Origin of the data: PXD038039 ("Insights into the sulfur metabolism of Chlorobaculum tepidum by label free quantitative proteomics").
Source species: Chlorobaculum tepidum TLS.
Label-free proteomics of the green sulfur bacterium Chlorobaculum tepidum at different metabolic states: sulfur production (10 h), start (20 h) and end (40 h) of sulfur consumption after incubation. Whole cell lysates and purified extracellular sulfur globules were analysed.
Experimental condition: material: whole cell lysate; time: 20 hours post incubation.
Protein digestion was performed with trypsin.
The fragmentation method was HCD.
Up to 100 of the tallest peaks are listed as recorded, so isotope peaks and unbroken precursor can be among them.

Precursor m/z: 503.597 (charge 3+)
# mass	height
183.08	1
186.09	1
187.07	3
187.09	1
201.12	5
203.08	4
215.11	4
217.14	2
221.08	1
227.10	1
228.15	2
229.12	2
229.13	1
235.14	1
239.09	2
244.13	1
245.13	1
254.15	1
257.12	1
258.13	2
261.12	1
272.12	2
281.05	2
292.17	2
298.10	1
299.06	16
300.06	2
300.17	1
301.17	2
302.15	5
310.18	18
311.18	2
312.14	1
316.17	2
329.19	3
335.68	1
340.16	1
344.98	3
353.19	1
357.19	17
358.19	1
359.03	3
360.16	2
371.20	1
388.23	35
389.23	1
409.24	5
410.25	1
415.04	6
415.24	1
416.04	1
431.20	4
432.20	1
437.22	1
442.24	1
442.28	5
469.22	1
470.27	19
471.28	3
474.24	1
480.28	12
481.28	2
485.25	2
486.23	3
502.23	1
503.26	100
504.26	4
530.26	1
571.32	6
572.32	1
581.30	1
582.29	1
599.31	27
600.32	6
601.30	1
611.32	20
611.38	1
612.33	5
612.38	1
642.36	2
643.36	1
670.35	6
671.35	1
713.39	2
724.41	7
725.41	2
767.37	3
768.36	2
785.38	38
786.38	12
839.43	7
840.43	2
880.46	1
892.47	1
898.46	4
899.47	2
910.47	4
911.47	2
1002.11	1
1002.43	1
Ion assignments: 310.18 y2, 409.24 y3, 480.28 y4, 611.32 y5, 724.41 y6, 839.43 y7, 910.47 y8, 228.15 b2, 357.19 b3, 470.27 b4, 599.31 b5, 670.35 b6, 335.68 b6++, 785.38 b7, 898.46 b8, 292.17 y2-H2O, 892.47 y8-H2O, 340.16 b3-NH3, 581.30 b5-H2O, 582.29 b5-NH3, 767.37 b7-H2O, 880.46 b8-H2O, 329.19 a3, 442.28 a4, 571.32 a5, 642.36 a6, 187.07 int AD, 201.12 int DI-CO, 203.08 int MA, 217.14 int IM-CO, 229.12 int DI, 245.13 int IM, 302.15 int MAV, 316.17 int IMA, 360.16 int DIM, 415.24 int IMAV, 431.20 int ADIM, 311.18 y2 M+1, 358.19 b3 M+1, 410.25 y3 M+1, 432.20 int ADIM M+1, 471.28 b4 M+1, 481.28 y4 M+1, 572.32 a5 M+1, 600.32 b5 M+1, 612.33 y5 M+1, 643.36 a6 M+1, 671.35 b6 M+1, 725.41 y6 M+1, 786.38 b7 M+1, 840.43 y7 M+1, 899.47 b8 M+1, 911.47 y8 M+1
Sequence: RAEIEADIMAVYK
Conf.: very strong
Elemental formula: C66H109N17O21S; Theoretical neutral mass: 1507.7705 Da; Explained intensity: 57%; Cleavages seen: 10 of 12; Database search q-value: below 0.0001; From protein: Isocitrate dehydrogenase [NADP] (icd, Q8KFH5); Location: 313-325; Species: Chlorobaculum tepidum; Measured neutral mass: 1507.769 Da